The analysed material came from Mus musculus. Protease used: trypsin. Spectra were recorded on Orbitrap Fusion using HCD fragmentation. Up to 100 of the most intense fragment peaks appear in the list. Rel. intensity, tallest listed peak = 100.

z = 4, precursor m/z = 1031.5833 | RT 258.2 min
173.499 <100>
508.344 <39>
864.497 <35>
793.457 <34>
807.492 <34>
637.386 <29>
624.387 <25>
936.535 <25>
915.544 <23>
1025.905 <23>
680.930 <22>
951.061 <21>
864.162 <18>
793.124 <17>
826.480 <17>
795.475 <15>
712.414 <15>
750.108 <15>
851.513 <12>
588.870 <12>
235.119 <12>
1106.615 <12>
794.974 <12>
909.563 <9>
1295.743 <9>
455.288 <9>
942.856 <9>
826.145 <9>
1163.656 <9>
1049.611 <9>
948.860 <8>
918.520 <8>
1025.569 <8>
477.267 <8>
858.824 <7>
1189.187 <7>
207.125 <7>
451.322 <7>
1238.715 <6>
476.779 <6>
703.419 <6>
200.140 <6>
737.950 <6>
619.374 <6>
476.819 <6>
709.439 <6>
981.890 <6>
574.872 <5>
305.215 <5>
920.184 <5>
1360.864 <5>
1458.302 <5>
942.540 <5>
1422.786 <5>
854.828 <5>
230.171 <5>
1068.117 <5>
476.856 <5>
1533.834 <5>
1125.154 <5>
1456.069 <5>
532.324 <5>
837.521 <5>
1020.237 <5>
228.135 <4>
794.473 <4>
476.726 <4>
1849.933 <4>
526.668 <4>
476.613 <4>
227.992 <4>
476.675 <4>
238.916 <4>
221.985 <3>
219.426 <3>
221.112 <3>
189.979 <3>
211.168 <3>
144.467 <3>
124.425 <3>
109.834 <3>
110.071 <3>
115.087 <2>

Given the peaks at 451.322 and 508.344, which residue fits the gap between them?
The residue mass of glycine (G) is 57.021, which matches the gap of 57.022.

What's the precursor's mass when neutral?
4122.304 Da. Working: subtract the proton mass 1.00728 from the m/z, then multiply by 4.

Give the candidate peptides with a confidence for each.
  (tmtpro)-GDK(tmtpro)PGLAIGGNIQAPHLEVNPSSVNIEGLEGK(tmtpro) - near certain

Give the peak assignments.
immonium H at 110.071, NI-CO internal at 200.140, PH-CO internal at 207.125, NI internal at 228.135, PH internal at 235.119, whole tag at 305.215, y1 at 451.322, b3^2+ at 455.288, b2 at 477.267, y2 at 508.344, b5^2+ at 532.324, b6^2+ at 588.870, y3-H2O at 619.374, b7^2+ at 624.387, y3 at 637.386, b8^2+ at 680.930, b9^2+ at 709.439, b16^3+ at 712.414, b10^2+ at 737.950, b17^3+ at 750.108, b18^3+ at 793.124, b18^3+ M+1 at 793.457, b11^2+ at 794.974, b11^2+ M+1 at 795.475, y5 at 807.492, b19^3+ at 826.145, b19^3+ M+1 at 826.480, b12^2+ at 851.513, b20^3+ at 864.162, b20^3+ M+1 at 864.497, b3 at 909.563, b13^2+ at 915.544, y6-H2O at 918.520, y6 at 936.535, b14-NH3^2+ at 942.540, b14^2+ at 951.061, b25^3+ at 1025.569, b25^3+ M+1 at 1025.905, y7 at 1049.611, b16^2+ at 1068.117, y8 at 1163.656, b18^2+ at 1189.187, b19^2+ at 1238.715, b20^2+ at 1295.743, b23-NH3^2+ at 1422.786

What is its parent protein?
AHNAK nucleoprotein (Ahnak, E9Q616), residues 344 to 375.

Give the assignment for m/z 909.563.
mz=909.563; ion=b3; description=the first 3 residues (GDK), charge 1+

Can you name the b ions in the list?
b2, b3, b5, b6, b7, b8, b9, b10, b11, b12, b13, b14, b16, b17, b18, b19, b20 and b25.

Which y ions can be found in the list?
y1, y2, y3, y5, y6, y7 and y8.